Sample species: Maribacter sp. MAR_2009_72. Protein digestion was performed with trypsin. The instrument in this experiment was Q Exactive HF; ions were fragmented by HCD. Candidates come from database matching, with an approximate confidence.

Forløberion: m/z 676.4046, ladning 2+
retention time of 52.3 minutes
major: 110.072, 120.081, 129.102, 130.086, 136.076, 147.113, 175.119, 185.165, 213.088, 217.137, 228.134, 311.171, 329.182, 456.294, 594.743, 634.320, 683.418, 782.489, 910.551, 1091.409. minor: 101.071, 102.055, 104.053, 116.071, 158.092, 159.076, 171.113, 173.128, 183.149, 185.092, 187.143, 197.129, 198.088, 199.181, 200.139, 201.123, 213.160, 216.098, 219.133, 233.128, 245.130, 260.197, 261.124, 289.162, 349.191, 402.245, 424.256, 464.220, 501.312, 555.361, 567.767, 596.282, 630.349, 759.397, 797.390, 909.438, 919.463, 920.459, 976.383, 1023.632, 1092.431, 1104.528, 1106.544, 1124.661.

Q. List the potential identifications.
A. INTIQVQVPALR
Chance of being right: 99%
Other contenders: none found

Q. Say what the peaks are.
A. immonium Q (101.071), y1-NH3 (158.092), y1 (175.119), a2 (200.139), b2 (228.134), b3-H2O (311.171), b3 (329.182), b4-H2O (424.256), y4 (456.294), y5 (555.361), y6 (683.418), y7 (782.489), y8 (910.551), y9 (1023.632)